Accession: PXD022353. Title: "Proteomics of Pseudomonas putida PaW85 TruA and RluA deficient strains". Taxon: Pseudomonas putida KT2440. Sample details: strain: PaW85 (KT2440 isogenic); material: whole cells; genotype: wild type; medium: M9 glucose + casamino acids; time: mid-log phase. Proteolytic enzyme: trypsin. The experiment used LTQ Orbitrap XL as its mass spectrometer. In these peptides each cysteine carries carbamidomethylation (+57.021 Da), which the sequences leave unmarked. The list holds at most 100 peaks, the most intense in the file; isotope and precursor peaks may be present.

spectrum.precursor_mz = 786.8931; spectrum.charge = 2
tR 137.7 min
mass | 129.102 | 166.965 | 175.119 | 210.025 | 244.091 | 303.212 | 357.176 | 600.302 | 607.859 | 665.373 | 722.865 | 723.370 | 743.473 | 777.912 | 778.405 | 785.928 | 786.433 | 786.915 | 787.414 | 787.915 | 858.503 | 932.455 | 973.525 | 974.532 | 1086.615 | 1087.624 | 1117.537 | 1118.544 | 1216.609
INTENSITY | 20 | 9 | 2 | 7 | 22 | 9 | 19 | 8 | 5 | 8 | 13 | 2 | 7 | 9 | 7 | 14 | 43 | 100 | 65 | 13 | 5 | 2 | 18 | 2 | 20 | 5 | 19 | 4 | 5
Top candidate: NELVNACIQDLQR
Probability correct: 90%
Competing matches: none
Calculated monoisotopic mass: 1571.7726 Da
Precursor error: -0.6 ppm
Share of listed intensity explained: 16%
Backbone bonds with an ion: 5 of 12
From protein: Lipoprotein (PP_5710, A0A140FWR3)
Location: 114-126
Taxon: Pseudomonas putida
Residues the ladder does not order: N1-E2, N5-A6, C7-Q12
Explained peaks: 175.119: y1, 932.455: y7, 1117.537: y9, 1216.609: y10, 244.091: b2, 357.176: b3, 1118.544: y9 M+1